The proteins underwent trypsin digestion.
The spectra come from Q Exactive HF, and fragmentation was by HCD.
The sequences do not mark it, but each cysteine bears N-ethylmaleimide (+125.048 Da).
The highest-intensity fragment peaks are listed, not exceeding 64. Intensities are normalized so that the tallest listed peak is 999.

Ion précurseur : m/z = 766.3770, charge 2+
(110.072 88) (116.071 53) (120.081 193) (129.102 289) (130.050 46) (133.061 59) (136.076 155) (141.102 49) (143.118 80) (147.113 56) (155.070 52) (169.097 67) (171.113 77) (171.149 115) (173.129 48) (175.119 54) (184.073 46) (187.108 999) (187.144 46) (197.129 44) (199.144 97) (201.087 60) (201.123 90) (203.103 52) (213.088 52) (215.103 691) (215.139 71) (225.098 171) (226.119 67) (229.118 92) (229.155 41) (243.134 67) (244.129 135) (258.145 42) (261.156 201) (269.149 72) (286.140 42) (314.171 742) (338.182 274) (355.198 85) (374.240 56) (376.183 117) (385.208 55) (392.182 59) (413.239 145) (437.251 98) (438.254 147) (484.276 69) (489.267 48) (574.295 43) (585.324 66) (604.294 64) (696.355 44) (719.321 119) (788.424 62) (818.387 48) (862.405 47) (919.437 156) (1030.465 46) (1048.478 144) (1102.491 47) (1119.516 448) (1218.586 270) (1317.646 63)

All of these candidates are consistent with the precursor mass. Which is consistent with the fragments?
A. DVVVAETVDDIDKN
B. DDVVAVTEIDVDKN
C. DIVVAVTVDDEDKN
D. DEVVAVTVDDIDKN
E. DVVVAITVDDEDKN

A, sequence DVVVAETVDDIDKN.

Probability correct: 99%
Assignments: y1 = 133.061, VA-CO internal = 143.118, VA internal = 171.113, VV-CO internal = 171.149, TV-CO internal = 173.129, a2 = 187.108, VV internal = 199.144, AE internal = 201.087, TV internal = 201.123, b2 = 215.103, DI internal = 229.118, y2-NH3 = 244.129, y2 = 261.156, b3 = 314.171, y3 = 376.183, b4 = 413.239, b5 = 484.276, y4 = 489.267, y5 = 604.294, b7-H2O = 696.355, y6 = 719.321, y7 = 818.387, y8 = 919.437, y9-H2O = 1030.465, y9 = 1048.478, y10-NH3 = 1102.491, y10 = 1119.516, y11 = 1218.586, y12 = 1317.646